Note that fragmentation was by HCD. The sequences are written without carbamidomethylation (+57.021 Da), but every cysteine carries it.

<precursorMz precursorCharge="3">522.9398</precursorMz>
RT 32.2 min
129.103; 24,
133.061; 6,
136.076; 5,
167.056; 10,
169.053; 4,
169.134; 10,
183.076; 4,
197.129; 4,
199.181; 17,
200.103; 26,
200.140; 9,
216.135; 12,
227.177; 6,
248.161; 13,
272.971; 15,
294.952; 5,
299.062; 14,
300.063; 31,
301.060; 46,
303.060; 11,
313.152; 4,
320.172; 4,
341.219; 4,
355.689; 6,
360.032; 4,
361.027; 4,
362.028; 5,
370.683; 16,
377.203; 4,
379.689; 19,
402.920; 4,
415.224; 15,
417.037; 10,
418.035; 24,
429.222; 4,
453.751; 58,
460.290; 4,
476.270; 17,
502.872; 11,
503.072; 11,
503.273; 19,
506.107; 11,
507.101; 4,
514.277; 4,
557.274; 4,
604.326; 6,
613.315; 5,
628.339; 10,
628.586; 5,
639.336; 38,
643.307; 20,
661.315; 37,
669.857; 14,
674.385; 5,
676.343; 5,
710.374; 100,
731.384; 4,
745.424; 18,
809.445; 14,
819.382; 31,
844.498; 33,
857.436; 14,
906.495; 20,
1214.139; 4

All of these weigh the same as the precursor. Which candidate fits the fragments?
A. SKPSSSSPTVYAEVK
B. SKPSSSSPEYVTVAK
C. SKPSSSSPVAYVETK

C, that is, SKPSSSSPVAYVETK. Ion matches (b and y): 7 for A, 7 for B and 16 for C.

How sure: 99%
Labelled peaks: y1-H2O = 129.103, Imm-Y = 136.076, int. PV-CO = 169.134, int. PV = 197.129, b2 = 216.135, y2 = 248.161, y5²⁺ = 320.172, y6²⁺ = 355.689, b8-H2O²⁺ = 370.683, y3 = 377.203, b8²⁺ = 379.689, b9²⁺ = 429.222, y8²⁺ = 453.751, y4 = 476.270, y5 = 639.336, b7-H2O = 643.307, b7 = 661.315, y13²⁺ = 676.343, y6 = 710.374, y14-H2O²⁺ = 731.384, y7 = 809.445, b9 = 857.436, y8 = 906.495